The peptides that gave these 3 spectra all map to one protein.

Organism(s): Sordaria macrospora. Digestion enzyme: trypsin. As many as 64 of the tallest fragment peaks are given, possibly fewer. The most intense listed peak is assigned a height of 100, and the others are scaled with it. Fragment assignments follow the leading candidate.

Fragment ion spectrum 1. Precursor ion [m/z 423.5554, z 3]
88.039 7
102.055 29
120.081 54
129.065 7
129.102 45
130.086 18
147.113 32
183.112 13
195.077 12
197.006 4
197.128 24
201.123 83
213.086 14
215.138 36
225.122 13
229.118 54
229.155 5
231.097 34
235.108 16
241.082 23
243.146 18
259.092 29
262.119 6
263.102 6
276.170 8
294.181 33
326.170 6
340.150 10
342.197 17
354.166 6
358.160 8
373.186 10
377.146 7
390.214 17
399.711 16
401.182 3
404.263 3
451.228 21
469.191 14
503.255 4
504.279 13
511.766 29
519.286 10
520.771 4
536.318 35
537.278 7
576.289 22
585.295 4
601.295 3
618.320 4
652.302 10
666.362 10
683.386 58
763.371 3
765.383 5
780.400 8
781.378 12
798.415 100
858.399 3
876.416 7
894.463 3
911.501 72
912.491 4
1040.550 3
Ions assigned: 147.113 y1 +K | 294.181 y2 +F | 536.318 y4 +NK | 683.386 y5 +F | 342.197 y5²⁺ | 798.415 y6 +D | 399.711 y6²⁺ | 911.501 y7 +L | 520.771 y8²⁺ +E | 585.295 y9²⁺ +E | 229.118 b2 +VE | 358.160 b3 +E | 129.102 y1-H2O | 130.086 y1-NH3 | 276.170 y2-H2O | 404.263 y3-H2O | 519.286 y4-NH3 | 666.362 y5-NH3 | 780.400 y6-H2O | 894.463 y7-NH3 | 511.766 y8-H2O²⁺ | 576.289 y9-H2O²⁺ | 340.150 b3-H2O | 201.123 a2 | 231.097 int. EE-CO | 235.108 int. DF-CO | 241.082 int. EE-H2O | 243.146 int. NK | 259.092 int. EE | 262.119 int. FN | 263.102 int. DF | 377.146 int. DFN | 390.214 int. FNK | 537.278 int. FNKF | 88.039 Imm-D | 102.055 Imm-E | 120.081 Imm-F
Plausible peptides:
1. VEELDFNKFK | high, 99%

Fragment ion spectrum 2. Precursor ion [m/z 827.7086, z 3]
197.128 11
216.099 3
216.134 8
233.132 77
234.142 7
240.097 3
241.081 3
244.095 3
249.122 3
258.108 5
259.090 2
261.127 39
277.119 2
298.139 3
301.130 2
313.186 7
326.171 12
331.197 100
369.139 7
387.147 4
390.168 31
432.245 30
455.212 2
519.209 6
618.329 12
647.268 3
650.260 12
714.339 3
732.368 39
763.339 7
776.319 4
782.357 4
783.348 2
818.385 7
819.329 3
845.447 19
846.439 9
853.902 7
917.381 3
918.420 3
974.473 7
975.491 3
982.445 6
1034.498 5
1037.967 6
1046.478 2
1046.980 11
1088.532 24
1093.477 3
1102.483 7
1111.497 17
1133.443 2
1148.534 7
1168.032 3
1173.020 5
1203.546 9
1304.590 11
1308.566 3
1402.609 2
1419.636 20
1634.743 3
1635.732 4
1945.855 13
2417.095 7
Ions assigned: 234.142 y2 +SK | 331.197 y3 +P | 432.245 y4 +T | 618.329 y5 +W | 732.368 y6 +N | 845.447 y7 +I | 1088.532 y9 +NE | 1203.546 y10 +D | 1304.590 y11 +T | 1419.636 y12 +D | 1634.743 y14 +SK | 1046.478 y18²⁺ | 261.127 b2 +M(ox)L | 390.168 b3 +E | 519.209 b4 +E | 647.268 b5 +Q | 776.319 b6 +E | 216.134 y2-H2O | 313.186 y3-H2O | 1402.609 y12-NH3 | 1945.855 y17-NH3 | 1037.967 y18-NH3²⁺ | 1102.483 y19-NH3²⁺ | 197.128 b2-CH4SO | 326.171 b3-CH4SO | 455.212 b4-CH4SO | 783.348 b7-CH4SO | 233.132 a2 | 240.097 int. EQ-H2O | 241.081 int. EE-H2O | 258.108 int. EQ | 259.090 int. EE | 301.130 int. NW | 369.139 int. EEQ-H2O | 387.147 int. EEQ
Plausible peptides:
1. M(ox)LEEQEASKDTDNEINWTPSK | high, 99%
Likely also present: EFAC(cam)NGTIIGDEDSK [z=2] - 277.119 b2 | 650.260 y6 | 1034.498 y10 | 1148.534 y11 | 1308.566 y12

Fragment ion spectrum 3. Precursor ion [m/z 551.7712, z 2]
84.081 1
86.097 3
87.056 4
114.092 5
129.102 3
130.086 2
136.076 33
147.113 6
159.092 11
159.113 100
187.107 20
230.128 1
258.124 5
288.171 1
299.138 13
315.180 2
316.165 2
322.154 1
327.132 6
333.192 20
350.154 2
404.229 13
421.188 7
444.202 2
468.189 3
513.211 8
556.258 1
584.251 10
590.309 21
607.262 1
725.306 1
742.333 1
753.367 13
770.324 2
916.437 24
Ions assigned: 147.113 y1 +K | 333.192 y2 +W | 404.229 y3 +A | 590.309 y4 +W | 753.367 y5 +Y | 916.437 y6 +Y | 187.107 b2 +SV | 129.102 y1-H2O | 130.086 y1-NH3 | 315.180 y2-H2O | 316.165 y2-NH3 | 159.113 a2 | 230.128 int. WA-CO | 258.124 int. WA | 299.138 int. YY-CO | 327.132 int. YY | 421.188 int. YWA | 444.202 int. WAW | 513.211 int. YYW | 584.251 int. YYWA | 607.262 int. YWAW | 84.081 Imm-K-NH3 | 136.076 Imm-Y | 159.092 Imm-W
Plausible peptides:
1. SVYYWAWK | high, 99%

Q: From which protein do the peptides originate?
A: Deoxyhypusine synthase (SMACR_04154, A0A8S8ZKH6).

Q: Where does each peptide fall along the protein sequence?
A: VEELDFNKFK (28-37), MLEEQEASKDTDNEINWTPSK (175-195), SVYYWAWK (209-216).

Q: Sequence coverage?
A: The coverage comes to 39 of 353 residues, or 11%.